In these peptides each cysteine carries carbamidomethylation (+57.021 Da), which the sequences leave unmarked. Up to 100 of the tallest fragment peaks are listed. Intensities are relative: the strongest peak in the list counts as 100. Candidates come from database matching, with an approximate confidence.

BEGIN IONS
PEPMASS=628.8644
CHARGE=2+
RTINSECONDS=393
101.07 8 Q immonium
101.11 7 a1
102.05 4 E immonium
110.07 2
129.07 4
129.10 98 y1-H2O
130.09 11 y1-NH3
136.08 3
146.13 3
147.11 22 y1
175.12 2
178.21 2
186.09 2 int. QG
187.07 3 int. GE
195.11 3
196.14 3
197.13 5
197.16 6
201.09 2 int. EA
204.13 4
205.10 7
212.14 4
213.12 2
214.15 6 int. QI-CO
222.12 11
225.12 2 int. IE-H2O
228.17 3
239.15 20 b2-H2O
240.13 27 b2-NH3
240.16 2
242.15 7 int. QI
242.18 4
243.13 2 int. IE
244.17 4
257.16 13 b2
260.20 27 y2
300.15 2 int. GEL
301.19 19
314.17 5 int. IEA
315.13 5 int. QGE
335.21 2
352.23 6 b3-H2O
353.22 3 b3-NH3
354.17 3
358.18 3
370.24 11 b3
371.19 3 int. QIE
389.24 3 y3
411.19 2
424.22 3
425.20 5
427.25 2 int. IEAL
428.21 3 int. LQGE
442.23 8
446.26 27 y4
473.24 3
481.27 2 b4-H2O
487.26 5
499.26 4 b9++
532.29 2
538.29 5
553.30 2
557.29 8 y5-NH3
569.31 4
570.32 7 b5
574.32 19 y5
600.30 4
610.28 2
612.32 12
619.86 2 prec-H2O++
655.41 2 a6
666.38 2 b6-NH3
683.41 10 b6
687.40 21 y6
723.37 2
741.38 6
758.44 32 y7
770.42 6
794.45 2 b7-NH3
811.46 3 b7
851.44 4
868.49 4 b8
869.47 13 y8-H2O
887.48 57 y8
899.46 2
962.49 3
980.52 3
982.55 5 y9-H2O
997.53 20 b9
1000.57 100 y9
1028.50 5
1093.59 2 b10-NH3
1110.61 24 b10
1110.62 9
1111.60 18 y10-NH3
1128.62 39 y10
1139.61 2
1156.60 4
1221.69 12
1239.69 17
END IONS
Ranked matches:
#1 KQIEALQGELK | 99%
PTMs: none
Explained intensity: 76%
Cleavages seen: 10 of 10
Precursor neutral mass: 1255.714 Da

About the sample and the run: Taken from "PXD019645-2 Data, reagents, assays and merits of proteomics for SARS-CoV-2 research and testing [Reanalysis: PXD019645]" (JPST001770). Protease: trypsin. Tandem mass spectra were obtained on Orbitrap Fusion Lumos.